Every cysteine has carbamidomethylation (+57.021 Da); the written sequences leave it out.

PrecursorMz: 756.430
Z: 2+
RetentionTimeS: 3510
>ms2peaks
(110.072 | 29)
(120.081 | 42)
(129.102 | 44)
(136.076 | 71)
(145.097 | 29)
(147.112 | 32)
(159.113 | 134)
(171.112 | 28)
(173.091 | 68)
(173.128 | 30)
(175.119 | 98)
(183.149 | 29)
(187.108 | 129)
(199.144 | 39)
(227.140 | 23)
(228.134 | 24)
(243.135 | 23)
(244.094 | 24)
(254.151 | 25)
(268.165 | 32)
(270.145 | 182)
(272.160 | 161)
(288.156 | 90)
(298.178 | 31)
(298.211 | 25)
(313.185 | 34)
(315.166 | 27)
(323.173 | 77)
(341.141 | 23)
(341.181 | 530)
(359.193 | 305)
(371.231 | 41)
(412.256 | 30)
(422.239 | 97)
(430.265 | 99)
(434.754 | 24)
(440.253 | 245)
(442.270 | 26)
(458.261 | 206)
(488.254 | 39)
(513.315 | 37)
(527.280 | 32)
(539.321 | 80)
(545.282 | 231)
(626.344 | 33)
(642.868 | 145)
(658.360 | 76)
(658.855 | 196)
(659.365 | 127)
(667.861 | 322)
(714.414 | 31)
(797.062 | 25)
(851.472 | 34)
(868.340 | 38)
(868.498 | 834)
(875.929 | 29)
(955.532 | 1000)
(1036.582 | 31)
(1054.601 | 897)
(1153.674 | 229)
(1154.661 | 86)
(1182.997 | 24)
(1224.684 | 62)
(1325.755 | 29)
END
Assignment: SVTAVVSPLLGGQQR (99%)
Modifications: none
Elemental formula: C65H114N20O21
Explained intensity: 76%
Cleavages seen: 10 of 14
From protein: DNA repair protein RAD51 homolog 4 (RAD51D, O75771)
Fragment matches:
- 175.119: y1
- 488.254: y4
- 545.282: y5
- 658.360: y6
- 868.498: y8
- 434.754: y8++
- 955.532: y9
- 1054.601: y10
- 1153.674: y11
- 1325.755: y13
- 187.108: b2
- 288.156: b3
- 359.193: b4
- 458.261: b5
- 851.472: y8-NH3
- 1036.582: y10-H2O
- 270.145: b3-H2O
- 341.181: b4-H2O
- 440.253: b5-H2O
- 539.321: b6-H2O
- 159.113: a2
- 430.265: a5
- 145.097: internal TA-CO
- 171.112: internal AV
- 173.091: internal TA
- 199.144: internal VV
- 228.134: internal LGG
- 254.151: internal VTA-H2O
- 272.160: internal VTA
- 298.178: internal SPL
- 371.231: internal VTAV

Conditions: The specimen is from Homo sapiens. Fragmentation used: HCD.